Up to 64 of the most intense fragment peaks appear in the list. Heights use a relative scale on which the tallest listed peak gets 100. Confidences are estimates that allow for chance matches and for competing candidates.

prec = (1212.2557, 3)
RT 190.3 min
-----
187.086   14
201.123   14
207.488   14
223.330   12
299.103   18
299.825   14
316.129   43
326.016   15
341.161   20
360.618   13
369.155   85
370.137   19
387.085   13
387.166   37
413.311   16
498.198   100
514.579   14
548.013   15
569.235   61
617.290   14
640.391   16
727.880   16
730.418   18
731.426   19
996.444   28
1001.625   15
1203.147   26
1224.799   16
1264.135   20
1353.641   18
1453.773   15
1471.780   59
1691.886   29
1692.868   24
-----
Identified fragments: int(IS) (201.12), int(WE) (316.13), a3 (341.16), b3 (369.16), int(AWE) (387.17), b4 (498.20), b5 (569.24), y13-17^2+ (727.88), b9 (996.44), y13-18 (1453.77), y13 (1471.78), y15-18 (1691.89), y15-17 (1692.87)
Peptide matches:
- [Gln->pyro-Glu]-QAWEAIEQGISIETWAETHPELQAMVDQSLLK, about even, 60%
Measured neutral mass: 3633.745 Da

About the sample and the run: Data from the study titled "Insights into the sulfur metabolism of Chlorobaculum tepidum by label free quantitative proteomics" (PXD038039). The sample was obtained from Chlorobaculum tepidum TLS. Recorded for this sample: material: whole cell lysate; time: 20 hours post incubation. Protease: trypsin. Fragment ions were generated by HCD.